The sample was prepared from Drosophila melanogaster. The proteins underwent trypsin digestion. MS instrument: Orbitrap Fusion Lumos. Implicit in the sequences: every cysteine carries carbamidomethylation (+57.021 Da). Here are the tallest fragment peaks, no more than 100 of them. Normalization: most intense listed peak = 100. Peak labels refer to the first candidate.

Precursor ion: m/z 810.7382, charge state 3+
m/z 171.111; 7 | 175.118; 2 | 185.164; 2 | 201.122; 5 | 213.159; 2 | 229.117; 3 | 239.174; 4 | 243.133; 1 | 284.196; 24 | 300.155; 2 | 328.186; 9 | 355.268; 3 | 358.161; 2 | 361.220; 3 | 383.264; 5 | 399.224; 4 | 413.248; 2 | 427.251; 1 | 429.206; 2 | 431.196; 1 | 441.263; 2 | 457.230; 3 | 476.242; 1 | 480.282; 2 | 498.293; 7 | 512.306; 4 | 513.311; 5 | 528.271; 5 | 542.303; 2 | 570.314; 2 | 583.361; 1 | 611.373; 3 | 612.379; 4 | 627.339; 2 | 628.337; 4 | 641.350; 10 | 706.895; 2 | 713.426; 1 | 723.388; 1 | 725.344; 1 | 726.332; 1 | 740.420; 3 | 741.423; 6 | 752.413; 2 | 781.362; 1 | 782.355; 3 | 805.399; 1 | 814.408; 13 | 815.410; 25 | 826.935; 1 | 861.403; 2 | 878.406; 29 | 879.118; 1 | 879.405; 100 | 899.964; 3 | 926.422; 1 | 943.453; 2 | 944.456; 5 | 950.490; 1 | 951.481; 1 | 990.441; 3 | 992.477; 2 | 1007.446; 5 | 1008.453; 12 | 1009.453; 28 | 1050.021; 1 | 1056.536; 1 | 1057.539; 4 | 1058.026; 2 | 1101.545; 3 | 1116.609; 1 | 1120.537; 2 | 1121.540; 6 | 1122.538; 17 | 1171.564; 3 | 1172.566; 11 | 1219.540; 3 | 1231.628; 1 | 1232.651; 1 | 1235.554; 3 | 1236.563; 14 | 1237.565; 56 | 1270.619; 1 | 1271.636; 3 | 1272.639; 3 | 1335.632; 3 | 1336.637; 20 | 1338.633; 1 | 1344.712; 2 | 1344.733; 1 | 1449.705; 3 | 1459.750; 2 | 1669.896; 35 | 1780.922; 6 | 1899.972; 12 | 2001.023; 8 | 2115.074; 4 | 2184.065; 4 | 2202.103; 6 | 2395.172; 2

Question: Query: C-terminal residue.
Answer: Arginine, symbol R.

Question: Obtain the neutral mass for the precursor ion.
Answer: Take the m/z, subtract 1.00728, multiply what remains by 3, and you get 2429.193 Da.

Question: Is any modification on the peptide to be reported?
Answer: The answer is no.

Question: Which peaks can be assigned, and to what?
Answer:
mz,ion
175.118,y1
201.122,a2
229.117,b2
752.413,y6
826.935,y14-NH3 2+
899.964,y15 2+
950.490,y16 2+
1058.026,y18 2+
1101.545,y19 2+
1116.609,y9
1231.628,y10
1344.712,y11
1459.750,y12
1669.896,y14
1780.922,y15-H2O
1899.972,y16
2001.023,y17
2115.074,y18
2184.065,y19-H2O
2202.103,y19

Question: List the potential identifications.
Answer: DLSNTTEPLDIDNHLAQQIHR (prob. 99%)
Another precursor seems to contribute: AVLVDLEPGTM[+15.9949]DSVR, 2+, precursor 809.41. Ions: b2 171.111, b3 284.196, y3 361.220, b4 383.264, b5 498.293, b6 611.373, b7 740.420, y8 878.406, y9 1007.446, y10 1120.537, y11 1235.554